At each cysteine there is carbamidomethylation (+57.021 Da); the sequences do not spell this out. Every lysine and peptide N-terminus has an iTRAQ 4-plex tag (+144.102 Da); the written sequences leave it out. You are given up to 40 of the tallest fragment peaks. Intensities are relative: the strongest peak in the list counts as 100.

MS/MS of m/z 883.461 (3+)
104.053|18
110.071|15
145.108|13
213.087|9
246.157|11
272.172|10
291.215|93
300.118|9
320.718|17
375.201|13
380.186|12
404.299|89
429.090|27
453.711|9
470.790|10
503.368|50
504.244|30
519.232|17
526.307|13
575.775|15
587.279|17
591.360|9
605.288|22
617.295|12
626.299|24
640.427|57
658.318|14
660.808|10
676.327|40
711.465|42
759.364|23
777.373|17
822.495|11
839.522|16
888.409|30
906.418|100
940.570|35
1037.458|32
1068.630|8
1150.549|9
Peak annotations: 291.22 -> y1 +K; 404.30 -> y2 +I; 503.37 -> y3 +V; 640.43 -> y4 +H; 320.72 -> y4++; 711.47 -> y5 +A; 839.52 -> y6 +Q; 940.57 -> y7 +T; 470.79 -> y7++; 1068.63 -> y8 +Q; 591.36 -> y9++ +L; 246.16 -> b1 +T; 375.20 -> b2 +E; 504.24 -> b3 +E; 605.29 -> b4 +T; 676.33 -> b5 +A; 777.37 -> b6 +T; 906.42 -> b7 +E; 1037.46 -> b8 +M; 1150.55 -> b9 +L; 822.50 -> y6-NH3; 526.31 -> y8-NH3++; 587.28 -> b4-H2O; 658.32 -> b5-H2O; 759.36 -> b6-H2O; 888.41 -> b7-H2O; 104.05 -> imm M; 110.07 -> imm H; 145.11 -> whole tag
Peptide candidates:
- TEETATEMLTSELQTQAHVIK [very high]
PTMs: only the fixed ones | Elemental formula: C107[13C]6H190N28[15N]2O40S | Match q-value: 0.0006 | Protein's organism: Homo sapiens | Measured neutral mass: 2647.361 Da | Stretches of unproven order: T10-E12

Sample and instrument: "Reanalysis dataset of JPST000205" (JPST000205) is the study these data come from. The material is from Homo sapiens. Conditions of this sample: strain: HCT116; material: cells; health: colorectal cancer; itraq mix: metastatic clone (116, 117) vs non-metastatic parent clone (114, 115). Cleaved with trypsin. Spectra from LTQ Orbitrap Velos.